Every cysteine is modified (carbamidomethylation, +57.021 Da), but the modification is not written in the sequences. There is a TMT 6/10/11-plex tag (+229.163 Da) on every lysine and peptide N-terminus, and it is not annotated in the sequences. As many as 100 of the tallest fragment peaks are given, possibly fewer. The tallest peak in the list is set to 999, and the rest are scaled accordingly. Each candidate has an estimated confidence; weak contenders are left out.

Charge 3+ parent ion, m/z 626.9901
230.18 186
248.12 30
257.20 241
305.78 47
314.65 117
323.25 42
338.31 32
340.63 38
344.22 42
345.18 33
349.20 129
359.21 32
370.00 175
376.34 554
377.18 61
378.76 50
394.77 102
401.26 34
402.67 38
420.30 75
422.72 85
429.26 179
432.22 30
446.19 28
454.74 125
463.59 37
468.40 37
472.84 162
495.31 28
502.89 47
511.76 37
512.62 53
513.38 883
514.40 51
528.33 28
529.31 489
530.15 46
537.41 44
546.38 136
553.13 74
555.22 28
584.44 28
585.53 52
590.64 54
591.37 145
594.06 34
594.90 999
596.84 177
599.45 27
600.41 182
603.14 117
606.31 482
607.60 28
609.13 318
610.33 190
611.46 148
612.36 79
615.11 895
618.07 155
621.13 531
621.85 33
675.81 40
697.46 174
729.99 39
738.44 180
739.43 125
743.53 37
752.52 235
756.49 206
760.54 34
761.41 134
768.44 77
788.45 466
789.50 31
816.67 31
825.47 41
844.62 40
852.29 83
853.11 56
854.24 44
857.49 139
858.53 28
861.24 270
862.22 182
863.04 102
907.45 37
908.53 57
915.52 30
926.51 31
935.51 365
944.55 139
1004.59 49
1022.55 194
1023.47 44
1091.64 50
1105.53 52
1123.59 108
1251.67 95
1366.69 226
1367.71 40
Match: NGQVCFSTQDHK
Probability: 99%
PTMs: only the fixed ones
Chemical formula: C74[13C]8H129N21[15N]2O25S
Calculated mass: 1877.9460 Da
Matched intensity: 48%
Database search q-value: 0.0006
Source protein: Protein phosphatase 1B (PPM1B, O75688)
Location: 159-170
Organism: Homo sapiens
Stretches of unproven order: V4-C5, Q9-D10
Marked peaks:
- y1 +K, 376.34
- y2 +H, 513.38
- y2++, 257.20
- y4 +QD, 756.49
- y4++, 378.76
- y5 +T, 857.49
- y5++, 429.26
- y6 +S, 944.55
- y6++, 472.84
- y7 +F, 1091.64
- y7++, 546.38
- y11++, 768.44
- b1 +N, 344.22
- b2 +G, 401.26
- b3 +Q, 529.31
- b5 +VC, 788.45
- b5++, 394.77
- b6 +F, 935.51
- b6++, 468.40
- b7 +S, 1022.55
- b7++, 511.76
- b8 +T, 1123.59
- b10 +QD, 1366.69
- b11++ +H, 752.52
- y4-H2O, 738.44
- y6-H2O, 926.51
- a4, 600.41
- y3++ or b4++, 314.65
- y8 or b9, 1251.67
- precursor-H2O+++, 621.13
- y1 isotope, 377.18
- y2 isotope, 514.40
- b3 isotope, 530.15
- b5 isotope, 789.50
- y5 isotope, 858.53
- b7 isotope, 1023.47
- b10 isotope, 1367.71

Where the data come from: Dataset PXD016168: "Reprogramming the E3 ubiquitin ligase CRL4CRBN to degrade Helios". Material from Homo sapiens was analysed. Sample conditions: run type: fraction series; strain: Jurkat; material: cells; health: T-cell acute lymphoblastic leukemia cell line; time: 4 hours; tmt channels: vehicle (DMSO) x3, ALV1 1 µM, ALV2 1 µM; fraction: 8. Cleaved with trypsin. The fragmentation method was CID, and the measurements were made on Orbitrap Fusion Lumos. Expect fragment mass errors of up to 0.5 m/z.